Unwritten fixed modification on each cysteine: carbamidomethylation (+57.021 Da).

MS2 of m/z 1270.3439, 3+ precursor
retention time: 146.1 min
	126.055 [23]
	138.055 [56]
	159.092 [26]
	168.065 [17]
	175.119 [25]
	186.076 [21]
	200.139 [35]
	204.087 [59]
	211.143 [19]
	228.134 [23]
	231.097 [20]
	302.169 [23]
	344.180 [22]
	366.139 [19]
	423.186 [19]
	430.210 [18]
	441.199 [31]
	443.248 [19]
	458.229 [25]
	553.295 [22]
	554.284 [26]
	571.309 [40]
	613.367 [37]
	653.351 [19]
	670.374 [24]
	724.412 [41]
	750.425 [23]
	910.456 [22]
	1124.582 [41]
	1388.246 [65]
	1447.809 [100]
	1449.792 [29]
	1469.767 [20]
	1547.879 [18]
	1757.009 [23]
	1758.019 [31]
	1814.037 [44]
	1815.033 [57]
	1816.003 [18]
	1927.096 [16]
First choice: QVTELVTTYPQGFMTWLGPIVPLITLCHPDIIR
Match confidence: 90%
Lower-ranked matches: nothing close
Modified residues: only the fixed ones | Chemical formula: C177H278N42O47S2 | Error: +0.1 ppm | Share of listed intensity explained: 69% | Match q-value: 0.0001 | Protein: Cytochrome P450, family 4, subfamily f, polypeptide 40 (Cyp4f40, G3UW81) | Residues: 76-108 | Order not fixed by the main ion series: Q1-V2, T3-E4, T7-L17, P19-V21, P22-I24, T25-L26, P29-I32
Identified fragments: immonium W (159.092), y1 (175.119), a2 (200.139), internal-PI (211.143), b2 (228.134), internal-TE (231.097), internal-VTT (302.169), internal-TEL (344.180), internal-PQGF (430.210), b4-NH3 (441.199), internal-VTEL (443.248), b4 (458.229), b5-H2O (553.295), b5-NH3 (554.284), b5 (571.309), y5 (613.367), b6-NH3 (653.351), b6 (670.374), y12^2+ (724.412), y6 (750.425), y7 (910.456), y9 (1124.582), y12 (1447.809), y15 (1757.009), y15 M+1 (1758.019), y16 (1814.037), y16 M+1 (1815.033)

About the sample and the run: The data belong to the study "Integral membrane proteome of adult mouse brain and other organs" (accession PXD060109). The biological material was derived from Mus musculus. Conditions of this sample: genotype: wild type; material: intestine; extract: integral membrane fraction (carbonate-extracted); time: adult. The digestion used trypsin.